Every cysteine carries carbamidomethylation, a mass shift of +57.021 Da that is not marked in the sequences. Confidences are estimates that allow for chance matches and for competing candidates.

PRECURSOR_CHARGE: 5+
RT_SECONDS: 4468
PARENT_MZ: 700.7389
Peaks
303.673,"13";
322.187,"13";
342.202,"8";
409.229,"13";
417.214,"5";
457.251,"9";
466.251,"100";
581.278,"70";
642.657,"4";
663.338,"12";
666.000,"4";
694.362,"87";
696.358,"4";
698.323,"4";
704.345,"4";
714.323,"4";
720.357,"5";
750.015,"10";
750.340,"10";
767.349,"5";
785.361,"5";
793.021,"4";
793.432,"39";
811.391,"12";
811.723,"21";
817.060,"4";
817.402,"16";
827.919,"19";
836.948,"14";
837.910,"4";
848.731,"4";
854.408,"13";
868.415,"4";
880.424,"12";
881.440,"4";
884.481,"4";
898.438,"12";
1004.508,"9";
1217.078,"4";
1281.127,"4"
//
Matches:
  ALHDNFSIKEGLM[Oxidation]TTIHAYTGDQM[Oxidation]VLDGPHR: 0.90
Modified residues: oxidation on M13 and oxidation on M24
Chemical formula: C151H235N43O49S2
Error: -2.3 ppm
Intensity explained: 71%
Bond coverage: 14 of 30
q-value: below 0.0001
Species: Streptococcus mutans
Precursor neutral mass: 3498.658 Da
Interpreted peaks: 409.229 is y3; 466.251 is y4; 581.278 is y5; 694.362 is y6; 793.432 is y7; 322.187 is b3; 698.323 is b6; 785.361 is b7; 898.438 is b8; 663.338 is b12++; 837.910 is b15++; 666.000 is b18+++; 720.357 is b19+++; 811.391 is b22+++; 767.349 is b7-H2O; 880.424 is b8-H2O; 811.723 is b22+++ isotope

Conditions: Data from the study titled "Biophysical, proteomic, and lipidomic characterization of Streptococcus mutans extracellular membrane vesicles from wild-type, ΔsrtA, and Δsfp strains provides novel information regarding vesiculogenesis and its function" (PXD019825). The sample was prepared from Streptococcus mutans serotype C. Recorded for this sample: material: cytoplasmic membrane; medium: Terleckyj defined medium; genotype: wild type. Protein cleavage by trypsin. The spectra were recorded on Q Exactive HF.